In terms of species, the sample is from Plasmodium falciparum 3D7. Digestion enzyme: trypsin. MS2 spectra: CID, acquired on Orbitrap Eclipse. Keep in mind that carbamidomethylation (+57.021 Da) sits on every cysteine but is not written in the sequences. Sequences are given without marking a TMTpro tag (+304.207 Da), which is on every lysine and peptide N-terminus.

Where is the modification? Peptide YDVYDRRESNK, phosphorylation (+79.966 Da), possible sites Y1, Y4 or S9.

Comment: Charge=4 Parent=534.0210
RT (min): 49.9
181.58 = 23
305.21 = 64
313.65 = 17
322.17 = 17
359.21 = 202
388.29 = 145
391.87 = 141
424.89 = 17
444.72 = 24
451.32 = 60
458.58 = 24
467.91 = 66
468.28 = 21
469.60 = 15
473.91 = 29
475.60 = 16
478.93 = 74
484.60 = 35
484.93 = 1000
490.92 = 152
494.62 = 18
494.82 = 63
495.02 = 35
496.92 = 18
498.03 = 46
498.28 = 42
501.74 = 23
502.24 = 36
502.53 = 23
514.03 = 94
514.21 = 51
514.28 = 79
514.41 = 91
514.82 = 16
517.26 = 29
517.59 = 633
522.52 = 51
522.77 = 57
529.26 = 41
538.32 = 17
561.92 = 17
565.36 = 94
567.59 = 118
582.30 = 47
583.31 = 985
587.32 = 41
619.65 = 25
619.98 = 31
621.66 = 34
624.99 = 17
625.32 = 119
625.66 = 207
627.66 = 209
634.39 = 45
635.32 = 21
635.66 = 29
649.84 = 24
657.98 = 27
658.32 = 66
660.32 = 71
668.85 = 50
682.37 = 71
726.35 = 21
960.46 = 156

y6+++ at 391.87, b8+++ at 467.91 and b5+ at 960.46: consistent with S9, not with Y4. With the modification on S9 there is a fit to y9+++ at 517.59, b2+ at 583.31 and b5+ at 960.46; with it on Y1 there is not. YDVYDRRES[Phospho]NK, with S9 as the site.

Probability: 0.99
What each peak is: 305.21 -> whole tag, 391.87 -> y6+++, 424.89 -> b7+++, 451.32 -> y1+, 467.91 -> b8+++, 468.28 -> b1+, 517.59 -> y9+++, 538.32 -> y6-H3PO4++, 565.36 -> y2+, 583.31 -> b2+, 634.39 -> y3-H3PO4+, 682.37 -> b3+, 726.35 -> y8++, 960.46 -> b5+